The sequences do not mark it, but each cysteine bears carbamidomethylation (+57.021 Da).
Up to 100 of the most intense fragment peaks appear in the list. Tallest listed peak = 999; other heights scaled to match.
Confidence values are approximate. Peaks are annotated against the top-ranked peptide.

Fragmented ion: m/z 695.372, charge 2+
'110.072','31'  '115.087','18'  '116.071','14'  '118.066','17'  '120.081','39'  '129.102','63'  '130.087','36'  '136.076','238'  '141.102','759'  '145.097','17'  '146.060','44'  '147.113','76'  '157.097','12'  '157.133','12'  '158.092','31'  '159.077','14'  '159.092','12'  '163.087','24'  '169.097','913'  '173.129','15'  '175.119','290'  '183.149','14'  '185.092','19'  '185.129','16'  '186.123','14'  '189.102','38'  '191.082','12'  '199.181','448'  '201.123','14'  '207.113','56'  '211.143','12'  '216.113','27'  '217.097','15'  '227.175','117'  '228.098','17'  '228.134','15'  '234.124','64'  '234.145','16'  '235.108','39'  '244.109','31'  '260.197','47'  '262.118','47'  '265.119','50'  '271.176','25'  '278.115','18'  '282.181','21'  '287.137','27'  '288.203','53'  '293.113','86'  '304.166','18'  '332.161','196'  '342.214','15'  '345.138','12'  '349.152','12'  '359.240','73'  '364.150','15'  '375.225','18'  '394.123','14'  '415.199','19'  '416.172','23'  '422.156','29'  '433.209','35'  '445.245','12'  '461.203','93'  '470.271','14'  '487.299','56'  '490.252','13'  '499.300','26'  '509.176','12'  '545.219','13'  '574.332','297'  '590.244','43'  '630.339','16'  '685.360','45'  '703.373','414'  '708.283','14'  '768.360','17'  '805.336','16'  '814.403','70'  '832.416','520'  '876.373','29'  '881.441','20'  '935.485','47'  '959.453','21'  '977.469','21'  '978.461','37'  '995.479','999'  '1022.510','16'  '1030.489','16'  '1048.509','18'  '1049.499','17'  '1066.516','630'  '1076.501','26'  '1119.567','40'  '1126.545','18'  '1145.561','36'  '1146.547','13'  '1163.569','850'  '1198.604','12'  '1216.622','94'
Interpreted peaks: 136.08 is Y immonium; 141.10 is internal PA-CO; 157.13 is internal AI-CO; 158.09 is y1-NH3; 169.10 is internal PA; 175.12 is y1; 183.15 is internal LP-CO; 185.13 is internal AI; 199.18 is a2; 207.11 is internal AY-CO; 211.14 is internal LP; 227.18 is b2; 235.11 is internal AY; 265.12 is internal YE-CO; 271.18 is y2-NH3; 282.18 is internal LPA; 287.14 is internal SQA; 288.20 is y2; 293.11 is internal YE; 332.16 is internal PAY; 342.21 is y3-NH3; 345.14 is internal ESQ; 359.24 is y3; 364.15 is internal AYE; 422.16 is internal YEE; 445.25 is internal LPAY; 461.20 is internal PAYE; 470.27 is y4-NH3; 487.30 is y4; 574.33 is y5; 590.24 is internal PAYEE; 685.36 is y6-H2O; 703.37 is y6; 814.40 is y7-H2O; 832.42 is y7; 977.47 is y8-H2O; 978.46 is y8-NH3; 995.48 is y8; 1048.51 is y9-H2O; 1049.50 is y9-NH3; 1066.52 is y9; 1145.56 is y10-H2O; 1146.55 is y10-NH3; 1163.57 is y10; 1198.60 is b11-NH3
Candidate sequences:
1) LLPAYEESQAIR [0.99]
Chemical formula: C62H100N16O20
Matched intensity: 85%
Observed mass: 1388.729 Da

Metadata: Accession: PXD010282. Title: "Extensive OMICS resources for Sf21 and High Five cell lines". Species listed for the study: Spodoptera frugiperda and Trichoplusia ni. Sample conditions: strain: Sf21; material: cells; extract: tryptic peptides, high pH reversed-phase prefractionated; method: MaxQuant Andromeda peak list, HCD FTMS. Proteins were cut into peptides with trypsin. Where isotope peaks gave a fragment's charge, it was converted to its singly charged m/z.